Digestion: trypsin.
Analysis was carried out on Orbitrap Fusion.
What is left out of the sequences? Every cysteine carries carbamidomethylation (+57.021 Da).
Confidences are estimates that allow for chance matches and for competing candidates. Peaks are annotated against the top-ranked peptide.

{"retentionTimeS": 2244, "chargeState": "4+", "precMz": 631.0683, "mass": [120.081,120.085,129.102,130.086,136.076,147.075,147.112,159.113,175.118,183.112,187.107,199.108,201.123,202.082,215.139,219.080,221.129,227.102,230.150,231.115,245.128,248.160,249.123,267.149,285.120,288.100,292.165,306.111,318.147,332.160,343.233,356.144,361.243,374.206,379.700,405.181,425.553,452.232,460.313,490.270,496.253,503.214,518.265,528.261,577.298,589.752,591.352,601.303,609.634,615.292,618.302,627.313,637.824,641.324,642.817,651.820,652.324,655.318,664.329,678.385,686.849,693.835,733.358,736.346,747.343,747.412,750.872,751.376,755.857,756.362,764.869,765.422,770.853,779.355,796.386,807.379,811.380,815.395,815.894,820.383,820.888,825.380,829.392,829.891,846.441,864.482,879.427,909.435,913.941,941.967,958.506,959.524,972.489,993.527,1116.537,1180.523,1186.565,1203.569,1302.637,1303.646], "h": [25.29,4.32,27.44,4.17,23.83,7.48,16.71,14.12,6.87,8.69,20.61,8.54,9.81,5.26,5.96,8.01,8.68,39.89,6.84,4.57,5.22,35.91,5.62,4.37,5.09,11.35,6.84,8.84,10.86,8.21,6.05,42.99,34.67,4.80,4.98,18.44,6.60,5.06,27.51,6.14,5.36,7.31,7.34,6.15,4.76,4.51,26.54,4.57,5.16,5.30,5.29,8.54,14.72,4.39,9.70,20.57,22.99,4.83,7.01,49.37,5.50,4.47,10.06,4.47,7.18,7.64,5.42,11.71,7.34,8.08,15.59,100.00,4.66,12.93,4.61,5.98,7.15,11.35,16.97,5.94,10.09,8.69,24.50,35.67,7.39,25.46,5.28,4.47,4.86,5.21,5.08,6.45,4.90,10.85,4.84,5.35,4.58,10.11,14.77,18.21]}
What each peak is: 765.422 = y7+, 678.385 = y6+, 356.144 = PEE internal, 227.102 = PE internal, 248.160 = y2+, 829.891 = b14++ M+1, 361.243 = y3+, 460.313 = y4+, 129.102 = y1-H2O+, 591.352 = y5+, 864.482 = y8+, 120.081 = imm(F), 829.392 = b14++, 136.076 = imm(Y), 652.324 = b11++ M+1, 187.107 = b2+, 651.820 = b11++, 405.181 = VSSM internal, 1303.646 = b11+ M+1, 147.112 = y1+, 764.869 = b13++, 1302.637 = b11+, 159.113 = a2+, 779.355 = b7+, 288.100 = SSM-H2O internal, 318.147 = SMV internal, 993.527 = y9+, 820.888 = b14-H2O++ M+1, 642.817 = b11-H2O++, 306.111 = SSM internal, 221.129 = TF-CO internal, 199.108 = PE-CO internal, 332.160 = b3-H2O+, 756.362 = b13-NH3++, 219.080 = SM internal, 747.412 = y7-H2O+, 518.265 = b5-NH3+, 755.857 = b13-H2O++, 503.214 = FPEE internal, 664.329 = b6+, 230.150 = y2-H2O+, 292.165 = YK internal, 343.233 = y3-H2O+, 215.139 = LT internal, 820.383 = b14-H2O++, 249.123 = TF internal, 615.292 = b16+++, 245.128 = FP internal, 374.206 = y7-H2O++, 231.115 = MV internal, 130.086 = y1-NH3+
Sequence: VSYKGEDKTFFPEEVSSMVLTK (prob. 0.99)
Modifications: none
Molecular formula: C114H177N25O37S
Theoretical neutral mass: 2520.2458 Da
Error: -0.7 ppm
Matched intensity: 74%
Cleavages seen: 13 of 21
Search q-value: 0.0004